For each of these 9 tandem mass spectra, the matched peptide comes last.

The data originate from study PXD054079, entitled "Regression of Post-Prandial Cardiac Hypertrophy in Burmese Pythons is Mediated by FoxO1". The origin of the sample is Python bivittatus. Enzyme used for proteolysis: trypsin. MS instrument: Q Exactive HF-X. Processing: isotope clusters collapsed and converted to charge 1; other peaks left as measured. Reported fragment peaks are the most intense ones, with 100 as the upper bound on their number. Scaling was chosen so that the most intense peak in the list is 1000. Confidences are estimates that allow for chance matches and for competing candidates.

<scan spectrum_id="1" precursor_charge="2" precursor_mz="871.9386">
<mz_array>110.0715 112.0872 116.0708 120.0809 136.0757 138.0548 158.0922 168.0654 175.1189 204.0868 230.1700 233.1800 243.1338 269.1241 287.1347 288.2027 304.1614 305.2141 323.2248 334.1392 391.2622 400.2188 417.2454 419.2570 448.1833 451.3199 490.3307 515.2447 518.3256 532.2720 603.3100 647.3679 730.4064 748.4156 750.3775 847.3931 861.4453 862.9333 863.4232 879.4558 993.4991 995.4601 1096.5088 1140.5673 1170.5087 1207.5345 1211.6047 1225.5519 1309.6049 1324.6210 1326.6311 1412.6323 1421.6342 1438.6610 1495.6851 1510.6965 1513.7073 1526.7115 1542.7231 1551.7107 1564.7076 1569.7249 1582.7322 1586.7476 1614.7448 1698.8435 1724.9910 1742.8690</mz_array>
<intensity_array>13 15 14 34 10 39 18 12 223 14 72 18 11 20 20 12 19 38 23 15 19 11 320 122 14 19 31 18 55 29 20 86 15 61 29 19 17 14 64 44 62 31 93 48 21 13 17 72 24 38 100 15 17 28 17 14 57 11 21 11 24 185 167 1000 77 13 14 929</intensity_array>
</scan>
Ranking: {"[+304.2071]-NVETMNFADIER": 0.99}
Bond coverage: 11 of 11 | Protein: Dihydrolipoyllysine-residue succinyltransferase component of 2-oxoglutarate dehydrogenase complex, mitochondrial (DLST, A0A9F2KV04)
What each peak is: p at 1742.8690, y3 at 417.2454, y1 at 175.1189, b1 at 419.2570, b9 at 1326.6311, y9 at 1096.5088, b3 at 647.3679, y10 at 1225.5519, p-NH3²⁺ at 863.4232, b6 at 993.4991, b4 at 748.4156, b2 at 518.3256, b7 at 1140.5673, b5 at 879.4558, whole tag at 305.2141, y11 at 1324.6210, Imm-F at 120.0809, a2 at 490.3307, y8 at 995.4601, y6 at 750.3775, y4 at 532.2720, b9-NH3 at 1309.6049, y5 at 603.3100, y2-NH3 at 287.1347, y2 at 304.1614, y7-NH3 at 847.3931, a1 at 391.2622, y4-NH3 at 515.2447, y1-NH3 at 158.0922, b8 at 1211.6047, b5-H2O at 861.4453, int(FAD) at 334.1392, b4-H2O at 730.4064, Imm-R-NH3 at 112.0872, int(NFAD) at 448.1833, p-H2O²⁺ at 862.9333, y10-H2O at 1207.5345, y3-NH3 at 400.2188

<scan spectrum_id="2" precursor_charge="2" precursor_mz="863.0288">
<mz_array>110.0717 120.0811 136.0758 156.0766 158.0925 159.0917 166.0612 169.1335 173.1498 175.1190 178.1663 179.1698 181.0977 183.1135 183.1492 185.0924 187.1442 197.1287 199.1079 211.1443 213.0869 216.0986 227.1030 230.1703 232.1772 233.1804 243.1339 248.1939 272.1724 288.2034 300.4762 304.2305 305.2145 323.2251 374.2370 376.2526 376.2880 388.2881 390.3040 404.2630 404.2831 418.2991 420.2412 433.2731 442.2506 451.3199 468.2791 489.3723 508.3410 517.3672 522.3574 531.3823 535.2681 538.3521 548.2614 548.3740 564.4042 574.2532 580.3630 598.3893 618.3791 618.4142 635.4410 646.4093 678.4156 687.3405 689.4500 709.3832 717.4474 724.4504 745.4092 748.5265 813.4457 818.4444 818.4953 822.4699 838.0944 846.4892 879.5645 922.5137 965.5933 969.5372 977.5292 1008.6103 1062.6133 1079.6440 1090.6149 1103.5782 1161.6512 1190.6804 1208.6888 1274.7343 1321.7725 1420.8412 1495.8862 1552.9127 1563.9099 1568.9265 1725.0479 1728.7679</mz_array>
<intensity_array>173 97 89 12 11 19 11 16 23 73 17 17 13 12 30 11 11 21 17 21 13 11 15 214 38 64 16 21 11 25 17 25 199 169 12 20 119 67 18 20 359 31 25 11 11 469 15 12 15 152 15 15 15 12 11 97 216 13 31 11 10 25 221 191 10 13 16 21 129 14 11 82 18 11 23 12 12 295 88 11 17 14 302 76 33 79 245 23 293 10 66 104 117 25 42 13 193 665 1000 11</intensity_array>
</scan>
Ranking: {"[+304.2071]-VLEAEMLALK[+304.2071]": 0.99}
Bond coverage: 9 of 9 | Protein: Merlin-like (LOC103060313, A0A9F5J8N2)
What each peak is: p at 1725.0479, y1 at 451.3199, b1 at 404.2831, b6 at 977.5292, b5 at 846.4892, b8 at 1161.6512, b7 at 1090.6149, y3 at 635.4410, y2 at 564.4042, whole tag at 305.2145, b3 at 646.4093, b2 at 517.3672, b4 at 717.4474, a1 at 376.2880, y9 at 1321.7725, b9 at 1274.7343, y5 at 879.5645, y4 at 748.5265, y7 at 1079.6440, y6 at 1008.6103, y8 at 1208.6888, y7-NH3 at 1062.6133, a3 at 618.4142, a5 at 818.4953, a4 at 689.4500, int(LE) at 243.1339, a2 at 489.3723, y8-H2O at 1190.6804

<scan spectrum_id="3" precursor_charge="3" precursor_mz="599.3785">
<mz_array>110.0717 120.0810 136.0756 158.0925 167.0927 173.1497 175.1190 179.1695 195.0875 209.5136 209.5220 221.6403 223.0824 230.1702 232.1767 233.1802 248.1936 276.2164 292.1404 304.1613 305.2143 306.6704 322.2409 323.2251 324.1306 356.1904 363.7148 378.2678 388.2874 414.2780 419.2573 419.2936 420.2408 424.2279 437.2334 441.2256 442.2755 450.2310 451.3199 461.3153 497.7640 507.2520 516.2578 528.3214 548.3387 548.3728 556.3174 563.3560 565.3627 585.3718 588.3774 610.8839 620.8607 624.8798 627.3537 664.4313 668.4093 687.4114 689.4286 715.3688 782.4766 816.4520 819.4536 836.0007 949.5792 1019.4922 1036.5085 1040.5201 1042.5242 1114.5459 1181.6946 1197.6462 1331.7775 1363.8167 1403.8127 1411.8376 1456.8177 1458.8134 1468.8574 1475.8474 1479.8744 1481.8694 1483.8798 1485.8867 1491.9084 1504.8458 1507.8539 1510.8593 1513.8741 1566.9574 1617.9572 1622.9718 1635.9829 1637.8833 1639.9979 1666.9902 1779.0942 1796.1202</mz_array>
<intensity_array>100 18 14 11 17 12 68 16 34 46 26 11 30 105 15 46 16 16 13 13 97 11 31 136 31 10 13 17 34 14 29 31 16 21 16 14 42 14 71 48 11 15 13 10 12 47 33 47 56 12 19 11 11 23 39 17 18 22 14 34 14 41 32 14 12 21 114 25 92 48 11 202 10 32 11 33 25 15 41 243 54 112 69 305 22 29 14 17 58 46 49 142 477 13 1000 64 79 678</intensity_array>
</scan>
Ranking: {"[+304.2071]-RPEEK[+304.2071]PK[+304.2071]": 0.90}
Bond coverage: 5 of 6 | Protein: Phosphodiesterase (PDE1A, A0A9F5IP06)
What each peak is: p at 1796.1202, whole tag at 305.2143, y1 at 451.3199, b1 at 461.3153, y2 at 548.3728, b4 at 816.4520, b5²⁺ at 624.8798, b3 at 687.4114, y6²⁺ at 668.4093, y5-H2O²⁺ at 610.8839

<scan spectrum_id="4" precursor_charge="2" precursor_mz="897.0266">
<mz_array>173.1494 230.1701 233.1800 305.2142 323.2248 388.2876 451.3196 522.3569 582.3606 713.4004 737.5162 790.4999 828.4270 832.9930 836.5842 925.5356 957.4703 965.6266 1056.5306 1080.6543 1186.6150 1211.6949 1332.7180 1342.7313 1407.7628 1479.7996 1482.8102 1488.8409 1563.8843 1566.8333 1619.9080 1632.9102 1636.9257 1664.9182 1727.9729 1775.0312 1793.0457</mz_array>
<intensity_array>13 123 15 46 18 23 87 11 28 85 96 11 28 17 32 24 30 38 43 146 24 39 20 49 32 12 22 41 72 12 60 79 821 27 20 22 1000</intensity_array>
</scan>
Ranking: {"[+304.2071]-K[+304.2071]VEDMMK[+304.2071]": 0.99}
Bond coverage: 6 of 6
What each peak is: p at 1793.0457, b4 at 1080.6543, b1 at 737.5162, y1 at 451.3196, y3 at 713.4004, b6 at 1342.7313, whole tag at 305.2142, y6 at 1056.5306, b5 at 1211.6949, b3 at 965.6266, b2 at 836.5842, y5 at 957.4703, y4 at 828.4270, y2 at 582.3606

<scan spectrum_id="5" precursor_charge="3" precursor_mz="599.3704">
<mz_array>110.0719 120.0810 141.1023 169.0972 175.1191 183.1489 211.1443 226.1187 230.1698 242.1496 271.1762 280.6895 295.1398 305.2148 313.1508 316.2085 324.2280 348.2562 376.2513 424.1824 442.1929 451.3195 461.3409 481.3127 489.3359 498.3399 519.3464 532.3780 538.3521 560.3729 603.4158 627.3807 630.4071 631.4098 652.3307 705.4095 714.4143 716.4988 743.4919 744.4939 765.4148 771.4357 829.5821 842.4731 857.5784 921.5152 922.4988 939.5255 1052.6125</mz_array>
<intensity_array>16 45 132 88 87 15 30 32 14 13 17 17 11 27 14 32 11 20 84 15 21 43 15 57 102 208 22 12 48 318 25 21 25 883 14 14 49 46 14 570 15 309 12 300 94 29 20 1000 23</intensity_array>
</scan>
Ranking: {"[+304.2071]-ALAALLPAGSEPLIR": 0.99}
Bond coverage: 12 of 14 | Protein: Protoporphyrinogen oxidase (PPOX, A0A9F2PMR2)
What each peak is: y9 at 939.5255, b4 at 631.4098, b5 at 744.4939, b3 at 560.3729, y7 at 771.4357, y8 at 842.4731, y4 at 498.3399, int(PA-CO) at 141.1023, b2 at 489.3359, b6 at 857.5784, int(PA) at 169.0972, y1 at 175.1191, b1 at 376.2513, y4-NH3 at 481.3127, y6 at 714.4143, a5 at 716.4988, int(PAG) at 226.1187, int(LP) at 211.1443, y9-H2O at 921.5152, whole tag at 305.2148, a4 at 603.4158, y10 at 1052.6125, y5 at 627.3807, int(PAGSE) at 442.1929, y9-NH3 at 922.4988, a1 at 348.2562, y2-NH3 at 271.1762, a2 at 461.3409, int(LP-CO) at 183.1489, int(PAGS) at 313.1508, a6 at 829.5821, a3 at 532.3780, int(LLP) at 324.2280

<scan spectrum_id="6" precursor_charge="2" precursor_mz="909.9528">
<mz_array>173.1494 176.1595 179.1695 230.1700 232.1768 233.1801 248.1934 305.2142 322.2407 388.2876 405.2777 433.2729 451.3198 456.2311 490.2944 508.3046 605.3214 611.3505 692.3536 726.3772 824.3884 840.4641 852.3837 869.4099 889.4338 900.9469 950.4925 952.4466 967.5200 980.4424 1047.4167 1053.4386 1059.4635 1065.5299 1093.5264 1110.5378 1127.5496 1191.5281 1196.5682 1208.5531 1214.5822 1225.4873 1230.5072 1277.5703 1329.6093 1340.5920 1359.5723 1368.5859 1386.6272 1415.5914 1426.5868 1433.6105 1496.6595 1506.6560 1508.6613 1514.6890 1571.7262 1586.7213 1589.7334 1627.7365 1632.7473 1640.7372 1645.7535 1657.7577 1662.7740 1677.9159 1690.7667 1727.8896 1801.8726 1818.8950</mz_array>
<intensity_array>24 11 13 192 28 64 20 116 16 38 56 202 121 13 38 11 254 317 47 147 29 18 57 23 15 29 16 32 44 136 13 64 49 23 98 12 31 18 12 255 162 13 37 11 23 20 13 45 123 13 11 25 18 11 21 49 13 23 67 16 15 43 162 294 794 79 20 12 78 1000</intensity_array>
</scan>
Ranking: {"[+304.2071]-QGDSC[+57.0215]QLDC[+57.0215]K[+304.2071]": 0.99}
Bond coverage: 9 of 9 | Protein: Titin (TTN, A0A9F5I8Y1)
What each peak is: p at 1818.8950, y2 at 611.3505, b8 at 1208.5531, b3 at 605.3214, b1 at 433.2729, y7 at 1214.5822, y3 at 726.3772, b6 at 980.4424, y9 at 1386.6272, y1 at 451.3198, whole tag at 305.2142, b7 at 1093.5264, b5 at 852.3837, a1 at 405.2777, b4 at 692.3536, b9 at 1368.5859, y5 at 967.5200, b2 at 490.2944, a6 at 952.4466, y6 at 1127.5496, p-H2O²⁺ at 900.9469, a5 at 824.3884, y8 at 1329.6093, a7 at 1065.5299, a9 at 1340.5920, b8-NH3 at 1191.5281, y5-NH3 at 950.4925, y7-H2O at 1196.5682

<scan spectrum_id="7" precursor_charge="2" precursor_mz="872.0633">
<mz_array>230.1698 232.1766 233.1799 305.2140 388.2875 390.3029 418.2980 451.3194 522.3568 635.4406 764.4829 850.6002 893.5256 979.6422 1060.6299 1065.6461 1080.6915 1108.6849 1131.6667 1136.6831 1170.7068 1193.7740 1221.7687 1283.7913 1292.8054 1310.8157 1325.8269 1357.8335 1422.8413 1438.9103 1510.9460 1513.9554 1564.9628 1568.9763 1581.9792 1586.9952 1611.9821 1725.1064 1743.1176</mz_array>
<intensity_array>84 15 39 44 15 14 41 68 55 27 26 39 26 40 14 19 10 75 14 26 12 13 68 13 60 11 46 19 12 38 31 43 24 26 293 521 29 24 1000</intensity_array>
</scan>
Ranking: {"[+304.2071]-LK[+304.2071]EEIAK[+304.2071]": 0.90, "[+304.2071]-LK[+304.2071]EELAK[+304.2071]": 0.10}
Mass alone cannot separate the I and L versions.
Bond coverage: 6 of 6
What each peak is (best match): p at 1743.1176, b4 at 1108.6849, y1 at 451.3194, b5 at 1221.7687, b6 at 1292.8054, y2 at 522.3568, y6 at 1325.8269, whole tag at 305.2140, b1 at 418.2980, b3 at 979.6422, b2 at 850.6002, y3 at 635.4406, y5 at 893.5256, y4 at 764.4829, a1 at 390.3029, a5 at 1193.7740, a4 at 1080.6915

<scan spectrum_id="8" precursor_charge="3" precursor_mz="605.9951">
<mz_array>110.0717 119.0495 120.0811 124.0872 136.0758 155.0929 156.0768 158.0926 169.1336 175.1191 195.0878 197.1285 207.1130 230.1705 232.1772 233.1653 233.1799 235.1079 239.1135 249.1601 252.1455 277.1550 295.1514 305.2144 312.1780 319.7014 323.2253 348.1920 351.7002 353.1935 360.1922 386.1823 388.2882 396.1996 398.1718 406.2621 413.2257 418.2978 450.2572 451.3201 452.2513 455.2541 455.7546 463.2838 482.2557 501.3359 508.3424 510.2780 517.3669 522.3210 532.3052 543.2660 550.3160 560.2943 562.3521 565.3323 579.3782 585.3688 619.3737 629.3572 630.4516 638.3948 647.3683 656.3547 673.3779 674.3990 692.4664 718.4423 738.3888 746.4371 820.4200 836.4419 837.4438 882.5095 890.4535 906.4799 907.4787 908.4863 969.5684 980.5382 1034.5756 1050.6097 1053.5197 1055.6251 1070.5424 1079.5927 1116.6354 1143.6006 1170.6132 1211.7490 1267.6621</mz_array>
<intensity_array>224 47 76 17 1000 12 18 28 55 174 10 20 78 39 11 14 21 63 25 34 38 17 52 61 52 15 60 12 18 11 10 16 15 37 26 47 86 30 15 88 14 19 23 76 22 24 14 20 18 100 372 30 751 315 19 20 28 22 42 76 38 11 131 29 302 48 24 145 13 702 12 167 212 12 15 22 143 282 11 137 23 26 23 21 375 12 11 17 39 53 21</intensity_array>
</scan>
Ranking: {"[+304.2071]-TGSPVYAYLFTHR": 0.99}
Bond coverage: 12 of 12 | Protein: Carboxylic ester hydrolase (LOC103053034, A0A9F2RCQ7)
What each peak is: Imm-Y at 136.0758, b3 at 550.3160, b5 at 746.4371, y8 at 1070.5424, b3-H2O at 532.3052, y4 at 560.2943, y5 at 673.3779, p²⁺ at 908.4863, Imm-H at 110.0717, y1 at 175.1191, y6 at 836.4419, a5 at 718.4423, y7 at 907.4787, b7 at 980.5382, b4 at 647.3683, a3 at 522.3210, y3 at 413.2257, int(YA-CO) at 207.1130, Imm-F at 120.0811, b2 at 463.2838, b4-H2O at 629.3572, int(YA) at 235.1079, whole tag at 305.2144, int(PV-CO) at 169.1336, y2-NH3 at 295.1514, y2 at 312.1780, b1 at 406.2621, a4 at 619.3737, y3-NH3 at 396.1996, int(YL-CO) at 249.1601, y4-NH3 at 543.2660, y5-NH3 at 656.3547, y1-NH3 at 158.0926, int(YAY) at 398.1718, int(TH) at 239.1135, y8-NH3 at 1053.5197, int(PV) at 197.1285, b8 at 1143.6006, int(YL) at 277.1550, int(FTH) at 386.1823, y7-NH3 at 890.4535, int(AYL) at 348.1920, int(PVY) at 360.1922

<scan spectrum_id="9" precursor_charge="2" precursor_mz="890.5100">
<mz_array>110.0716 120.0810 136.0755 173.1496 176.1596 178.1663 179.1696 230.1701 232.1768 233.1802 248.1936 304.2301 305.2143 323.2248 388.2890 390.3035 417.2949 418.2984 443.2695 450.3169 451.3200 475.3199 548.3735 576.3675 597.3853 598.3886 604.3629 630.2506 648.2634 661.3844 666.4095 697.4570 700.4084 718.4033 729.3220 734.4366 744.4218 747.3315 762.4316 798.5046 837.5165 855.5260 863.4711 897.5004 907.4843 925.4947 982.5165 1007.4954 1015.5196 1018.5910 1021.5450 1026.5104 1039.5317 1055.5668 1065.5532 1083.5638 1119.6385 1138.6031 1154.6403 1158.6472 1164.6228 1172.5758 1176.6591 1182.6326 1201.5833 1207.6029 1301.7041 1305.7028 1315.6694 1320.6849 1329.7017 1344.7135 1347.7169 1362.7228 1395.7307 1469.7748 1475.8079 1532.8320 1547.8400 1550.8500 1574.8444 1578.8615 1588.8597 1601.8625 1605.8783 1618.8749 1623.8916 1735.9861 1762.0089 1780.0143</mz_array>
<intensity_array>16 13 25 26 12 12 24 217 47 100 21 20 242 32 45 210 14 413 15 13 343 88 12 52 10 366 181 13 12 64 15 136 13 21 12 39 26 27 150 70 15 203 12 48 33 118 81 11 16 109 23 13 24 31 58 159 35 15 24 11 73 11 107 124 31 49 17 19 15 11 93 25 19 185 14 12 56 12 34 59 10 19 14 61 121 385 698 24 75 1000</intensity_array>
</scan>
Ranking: {"[+304.2071]-LGEGSYATVFK[+304.2071]": 0.99}
Bond coverage: 8 of 10 | Protein: Cyclin-dependent kinase 14 (CDK14, A0A9F2KUQ4)
What each peak is: p at 1780.0143, b1 at 418.2984, y2 at 598.3886, y1 at 451.3200, whole tag at 305.2143, a1 at 390.3035, y10 at 1362.7228, b3 at 604.3629, b8 at 1083.5638, y3 at 697.4570, b9 at 1182.6326, y8 at 1176.6591, b10 at 1329.7017, b2 at 475.3199, b7 at 982.5165, b9-H2O at 1164.6228, y4 at 798.5046, b4 at 661.3844, b8-H2O at 1065.5532, a3 at 576.3675, y7 at 1119.6385, a8 at 1055.5668, y10-H2O at 1344.7135, Imm-Y at 136.0755, a9 at 1154.6403, y9 at 1305.7028, a10 at 1301.7041, Imm-F at 120.0810, y8-H2O at 1158.6472